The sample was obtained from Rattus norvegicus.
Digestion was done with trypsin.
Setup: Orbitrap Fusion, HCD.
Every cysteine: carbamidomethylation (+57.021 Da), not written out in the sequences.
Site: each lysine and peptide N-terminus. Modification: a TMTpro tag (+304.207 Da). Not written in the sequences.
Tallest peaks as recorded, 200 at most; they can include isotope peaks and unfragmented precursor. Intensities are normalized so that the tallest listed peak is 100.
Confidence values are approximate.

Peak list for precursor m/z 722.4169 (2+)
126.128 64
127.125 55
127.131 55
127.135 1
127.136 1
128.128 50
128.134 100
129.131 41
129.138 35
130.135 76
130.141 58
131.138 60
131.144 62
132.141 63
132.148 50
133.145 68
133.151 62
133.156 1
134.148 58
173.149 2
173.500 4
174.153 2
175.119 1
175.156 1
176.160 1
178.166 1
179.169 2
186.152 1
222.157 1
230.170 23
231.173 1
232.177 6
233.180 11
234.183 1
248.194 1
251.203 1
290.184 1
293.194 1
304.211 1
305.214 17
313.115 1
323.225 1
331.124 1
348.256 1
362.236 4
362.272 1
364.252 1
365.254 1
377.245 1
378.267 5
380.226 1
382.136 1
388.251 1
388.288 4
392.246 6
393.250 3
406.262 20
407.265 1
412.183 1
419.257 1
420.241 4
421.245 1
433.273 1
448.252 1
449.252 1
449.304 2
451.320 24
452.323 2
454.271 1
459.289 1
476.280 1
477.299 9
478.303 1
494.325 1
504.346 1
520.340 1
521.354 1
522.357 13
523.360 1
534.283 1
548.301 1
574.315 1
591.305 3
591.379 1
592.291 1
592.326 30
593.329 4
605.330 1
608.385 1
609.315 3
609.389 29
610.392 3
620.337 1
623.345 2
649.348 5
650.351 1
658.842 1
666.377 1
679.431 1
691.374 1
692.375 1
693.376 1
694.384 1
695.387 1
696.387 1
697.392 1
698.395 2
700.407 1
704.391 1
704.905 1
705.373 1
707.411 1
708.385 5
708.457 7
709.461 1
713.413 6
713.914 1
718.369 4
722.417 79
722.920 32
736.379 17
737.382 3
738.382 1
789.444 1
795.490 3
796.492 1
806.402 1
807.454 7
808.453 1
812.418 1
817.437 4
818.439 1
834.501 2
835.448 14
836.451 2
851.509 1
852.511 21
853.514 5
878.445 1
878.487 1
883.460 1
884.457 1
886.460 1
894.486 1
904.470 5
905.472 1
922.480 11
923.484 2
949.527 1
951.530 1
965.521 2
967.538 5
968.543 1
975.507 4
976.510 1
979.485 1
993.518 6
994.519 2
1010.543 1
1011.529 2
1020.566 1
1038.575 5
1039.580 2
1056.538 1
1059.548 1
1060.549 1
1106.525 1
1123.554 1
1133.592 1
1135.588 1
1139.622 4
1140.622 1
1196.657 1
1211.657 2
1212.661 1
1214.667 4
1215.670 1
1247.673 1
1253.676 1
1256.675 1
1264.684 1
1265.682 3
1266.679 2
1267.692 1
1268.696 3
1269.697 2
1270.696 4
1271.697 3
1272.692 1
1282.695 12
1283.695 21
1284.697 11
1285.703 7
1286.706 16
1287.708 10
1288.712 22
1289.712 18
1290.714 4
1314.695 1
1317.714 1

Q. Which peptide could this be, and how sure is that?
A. TADGSVSAK (very high)

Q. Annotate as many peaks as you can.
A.
- 451.320: y1
- 522.357: y2
- 609.389: y3
- 708.457: y4
- 795.490: y5
- 852.511: y6
- 967.538: y7
- 1038.575: y8
- 406.262: b1
- 477.299: b2
- 592.326: b3
- 649.348: b4
- 736.379: b5
- 835.448: b6
- 922.480: b7
- 993.518: b8
- 504.346: y2-H2O
- 591.379: y3-H2O
- 834.501: y6-H2O
- 949.527: y7-H2O
- 1020.566: y8-H2O
- 459.289: b2-H2O
- 574.315: b3-H2O
- 718.369: b5-H2O
- 817.437: b6-H2O
- 904.470: b7-H2O
- 975.507: b8-H2O
- 378.267: a1
- 449.304: a2
- 708.385: a5
- 807.454: a6
- 894.486: a7
- 965.521: a8
- 713.413: precursor-H2O^2
- 722.417: precursor^2
- 331.124: ADGS internal
- 305.214: tag ion
- 126.128: tag reporter
- 127.125: tag reporter
- 127.131: tag reporter
- 127.135: tag reporter
- 127.136: tag reporter
- 128.128: tag reporter
- 128.134: tag reporter
- 129.131: tag reporter
- 129.138: tag reporter
- 130.135: tag reporter
- 130.141: tag reporter
- 131.138: tag reporter
- 131.144: tag reporter
- 132.141: tag reporter
- 132.148: tag reporter
- 133.145: tag reporter
- 133.151: tag reporter
- 133.156: tag reporter
- 134.148: tag reporter
- 407.265: b1+i
- 452.323: y1+i
- 478.303: b2+i
- 523.360: y2+i
- 593.329: b3+i
- 610.392: y3+i
- 650.351: b4+i
- 709.461: y4+i
- 713.914: precursor-H2O^2+i
- 722.920: precursor^2+i
- 737.382: b5+i
- 738.382: b5+2i
- 796.492: y5+i
- 808.453: a6+i
- 818.439: b6-H2O+i
- 836.451: b6+i
- 853.514: y6+i
- 905.472: b7-H2O+i
- 923.484: b7+i
- 968.543: y7+i
- 976.510: b8-H2O+i
- 994.519: b8+i
- 1039.580: y8+i

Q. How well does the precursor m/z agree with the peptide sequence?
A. With a calculated m/z of 722.4186, the error comes to -2.3 ppm.

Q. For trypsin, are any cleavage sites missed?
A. No.